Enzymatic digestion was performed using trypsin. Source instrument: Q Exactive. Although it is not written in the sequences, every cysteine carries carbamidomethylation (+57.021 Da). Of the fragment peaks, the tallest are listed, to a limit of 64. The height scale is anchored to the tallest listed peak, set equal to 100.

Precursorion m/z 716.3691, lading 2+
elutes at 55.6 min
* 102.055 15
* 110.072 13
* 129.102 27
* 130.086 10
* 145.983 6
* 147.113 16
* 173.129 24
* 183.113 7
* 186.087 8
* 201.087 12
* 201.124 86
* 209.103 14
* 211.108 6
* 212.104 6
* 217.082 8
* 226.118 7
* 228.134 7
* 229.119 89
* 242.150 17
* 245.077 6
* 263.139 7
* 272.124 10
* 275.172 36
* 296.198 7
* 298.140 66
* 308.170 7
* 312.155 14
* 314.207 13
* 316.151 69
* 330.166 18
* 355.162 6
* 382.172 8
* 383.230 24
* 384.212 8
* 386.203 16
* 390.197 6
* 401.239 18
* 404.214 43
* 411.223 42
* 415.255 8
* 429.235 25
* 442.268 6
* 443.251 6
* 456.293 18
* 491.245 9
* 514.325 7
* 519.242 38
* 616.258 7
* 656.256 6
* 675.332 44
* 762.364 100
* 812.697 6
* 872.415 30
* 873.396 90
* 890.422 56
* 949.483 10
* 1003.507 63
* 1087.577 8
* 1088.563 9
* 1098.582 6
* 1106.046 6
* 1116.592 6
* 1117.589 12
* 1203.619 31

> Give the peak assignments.
102.055 immonium E; 129.102 y1-H2O; 130.086 y1-NH3; 147.113 y1; 201.124 a2; 211.108 b2-H2O; 217.082 internal ES; 229.119 b2; 242.150 internal IQ; 245.077 internal DE; 275.172 y3; 296.198 internal SLI-H2O; 298.140 b3-H2O; 312.155 internal ESL-H2O; 314.207 internal SLI; 316.151 b3; 330.166 internal ESL; 386.203 y4-H2O; 401.239 a4; 404.214 y4; 411.223 b4-H2O; 429.235 b4; 442.268 internal SLIQ; 443.251 internal ESLI; 519.242 y5; 675.332 y7; 762.364 y8; 872.415 y9-H2O; 873.396 y9-NH3; 890.422 y9; 1003.507 y10; 1098.582 y11-H2O; 1116.592 y11; 1203.619 y12

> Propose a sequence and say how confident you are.
VESLIQSGVDEGAK (secure, 99%)
Further peaks fit a co-eluting peptide: EAAAGALQNITAGDK, 2+, precursor 715.37. Ions: 201.087 b2; 272.124 b3; 390.197 y4; 491.245 y5; 1087.577 y11